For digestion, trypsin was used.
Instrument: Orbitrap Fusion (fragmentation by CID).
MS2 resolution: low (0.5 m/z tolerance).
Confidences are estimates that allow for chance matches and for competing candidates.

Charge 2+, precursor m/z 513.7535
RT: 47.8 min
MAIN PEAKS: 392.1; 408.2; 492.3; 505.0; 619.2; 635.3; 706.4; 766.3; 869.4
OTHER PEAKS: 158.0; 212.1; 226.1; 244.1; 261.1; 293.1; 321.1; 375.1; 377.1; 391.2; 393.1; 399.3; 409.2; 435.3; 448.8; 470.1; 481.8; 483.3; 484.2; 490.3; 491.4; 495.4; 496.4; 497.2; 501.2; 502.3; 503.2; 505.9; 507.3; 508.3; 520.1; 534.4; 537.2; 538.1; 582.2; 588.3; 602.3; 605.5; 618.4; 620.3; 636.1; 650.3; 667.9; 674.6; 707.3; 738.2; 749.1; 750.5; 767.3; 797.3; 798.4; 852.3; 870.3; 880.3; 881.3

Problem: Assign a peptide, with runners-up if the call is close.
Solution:
1. [Carbamyl]-NYAQVFNK (highly likely, 90%)

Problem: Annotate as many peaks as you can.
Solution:
- 505.0: prec-H2O++
- 869.4: y7
- 619.2: b5
- 706.4: y6
- 766.3: b6
- 392.1: b3
- 635.3: y5
- 408.2: y3
- 321.1: b2
- 507.3: y4
- 261.1: y2
- 880.3: b7
- 490.3: y4-NH3
- 375.1: b3-NH3
- 870.3: y7 isotope
- 520.1: b4
- 767.3: b6 isotope
- 620.3: b5 isotope
- 636.1: y5 isotope
- 602.3: b5-NH3
- 503.2: b4-NH3
- 707.3: y6 isotope
- 158.0: b1
- 491.4: y4-NH3 isotope
- 881.3: b7 isotope
- 293.1: a2
- 393.1: b3 isotope
- 508.3: y4 isotope
- 244.1: y2-NH3
- 409.2: y3 isotope
- 391.2: y3-NH3